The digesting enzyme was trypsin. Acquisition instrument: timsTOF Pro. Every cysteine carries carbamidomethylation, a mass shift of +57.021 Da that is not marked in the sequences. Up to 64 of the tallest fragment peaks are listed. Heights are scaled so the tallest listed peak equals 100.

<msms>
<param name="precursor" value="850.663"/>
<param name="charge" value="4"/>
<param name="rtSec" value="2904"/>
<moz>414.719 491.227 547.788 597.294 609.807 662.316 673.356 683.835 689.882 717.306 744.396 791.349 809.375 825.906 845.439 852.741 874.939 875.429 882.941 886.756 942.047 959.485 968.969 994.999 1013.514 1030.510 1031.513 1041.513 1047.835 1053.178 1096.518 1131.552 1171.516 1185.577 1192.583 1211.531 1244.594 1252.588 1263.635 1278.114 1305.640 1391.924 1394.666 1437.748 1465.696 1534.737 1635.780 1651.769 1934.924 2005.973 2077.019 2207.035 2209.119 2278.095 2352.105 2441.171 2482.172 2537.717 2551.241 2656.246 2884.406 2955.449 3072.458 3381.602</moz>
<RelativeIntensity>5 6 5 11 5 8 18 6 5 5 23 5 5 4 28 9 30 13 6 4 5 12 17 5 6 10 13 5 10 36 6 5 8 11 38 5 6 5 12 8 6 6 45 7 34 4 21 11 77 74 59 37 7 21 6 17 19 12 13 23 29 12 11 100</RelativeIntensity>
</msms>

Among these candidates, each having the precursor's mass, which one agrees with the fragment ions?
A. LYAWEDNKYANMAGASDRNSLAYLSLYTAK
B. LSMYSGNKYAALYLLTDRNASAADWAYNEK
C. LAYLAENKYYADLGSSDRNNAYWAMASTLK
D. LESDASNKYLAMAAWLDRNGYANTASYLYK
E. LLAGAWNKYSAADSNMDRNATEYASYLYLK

Answer: D, LESDASNKYLAMAAWLDRNGYANTASYLYK.

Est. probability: 0.99
Peaks accounted for: y10²⁺ = 597.294, b12²⁺ = 662.316, y5 = 673.356, b7 = 717.306, y6 = 744.396, y14-H2O²⁺ = 809.375, y7 = 845.439, y15²⁺ = 874.939, b16²⁺ = 882.941, y8 = 959.485, y9 = 1030.510, y28³⁺ = 1053.178, y20-NH3²⁺ = 1131.552, b21²⁺ = 1185.577, b11 = 1192.583, b23²⁺ = 1278.114, b13 = 1394.666, b14 = 1465.696, y14 = 1635.780, b15 = 1651.769, y16 = 1934.924, y17 = 2005.973, y18 = 2077.019, b20 = 2207.035, b21-H2O = 2352.105, b22 = 2441.171, b24 = 2656.246, y25 = 2884.406, y26 = 2955.449, b28-H2O = 3072.458